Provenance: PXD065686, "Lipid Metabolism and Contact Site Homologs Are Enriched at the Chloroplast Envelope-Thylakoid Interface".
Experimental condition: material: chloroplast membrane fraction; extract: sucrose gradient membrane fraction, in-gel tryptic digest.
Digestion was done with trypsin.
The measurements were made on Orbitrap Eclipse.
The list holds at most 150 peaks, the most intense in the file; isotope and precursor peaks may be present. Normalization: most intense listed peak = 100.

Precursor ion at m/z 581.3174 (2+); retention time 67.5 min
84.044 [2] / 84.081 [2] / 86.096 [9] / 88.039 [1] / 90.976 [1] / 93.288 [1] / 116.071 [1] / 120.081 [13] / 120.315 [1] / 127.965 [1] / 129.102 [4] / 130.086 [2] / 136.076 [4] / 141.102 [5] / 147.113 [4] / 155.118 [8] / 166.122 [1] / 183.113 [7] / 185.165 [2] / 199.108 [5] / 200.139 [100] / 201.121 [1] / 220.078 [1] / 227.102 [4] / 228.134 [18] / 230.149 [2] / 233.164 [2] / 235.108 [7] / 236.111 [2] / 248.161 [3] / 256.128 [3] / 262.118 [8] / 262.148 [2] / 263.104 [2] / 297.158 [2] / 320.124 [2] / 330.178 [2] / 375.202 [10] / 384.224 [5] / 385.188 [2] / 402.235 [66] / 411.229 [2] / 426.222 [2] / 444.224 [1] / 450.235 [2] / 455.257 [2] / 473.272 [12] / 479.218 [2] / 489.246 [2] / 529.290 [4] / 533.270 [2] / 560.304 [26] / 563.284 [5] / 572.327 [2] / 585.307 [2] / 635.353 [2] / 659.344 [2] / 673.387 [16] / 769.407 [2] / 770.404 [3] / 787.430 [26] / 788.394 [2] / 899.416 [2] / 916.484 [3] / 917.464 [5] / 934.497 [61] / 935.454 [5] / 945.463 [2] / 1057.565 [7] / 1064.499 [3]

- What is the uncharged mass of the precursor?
  Subtract 1.00728 from the m/z and multiply the result by 2: 1160.620 Da.

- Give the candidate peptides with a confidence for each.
  #1 NIFNLSAPGTK [0.99]

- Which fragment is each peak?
  84.081 -> imm. K-NH3, 86.096 -> imm. L/I, 120.081 -> imm. F, 129.102 -> y(1)-H2O, 130.086 -> y(1)-NH3, 147.113 -> y(1), 200.139 -> a(2), 228.134 -> b(2), 230.149 -> y(2)-H2O, 248.161 -> y(2), 256.128 -> internal SAP, 262.118 -> internal FN, 375.202 -> b(3), 384.224 -> y(4)-H2O, 402.235 -> y(4), 455.257 -> y(5)-H2O, 473.272 -> y(5), 489.246 -> b(4), 560.304 -> y(6), 585.307 -> b(5)-NH3, 673.387 -> y(7), 770.404 -> y(8)-NH3, 787.430 -> y(8), 916.484 -> y(9)-H2O, 917.464 -> y(9)-NH3, 934.497 -> y(9)

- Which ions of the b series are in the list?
  b2, b3 and b4.

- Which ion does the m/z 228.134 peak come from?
  The peak at m/z 228.134 is the ion b(2), which here means the first 2 residues (NI), charge 1+.

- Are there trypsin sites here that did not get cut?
  None.

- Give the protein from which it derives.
  Bifunctional aspartokinase/homoserine dehydrogenase 1 (KIW84_071920, A0A9D4ZWH6, Pisum sativum), residues 369 to 379.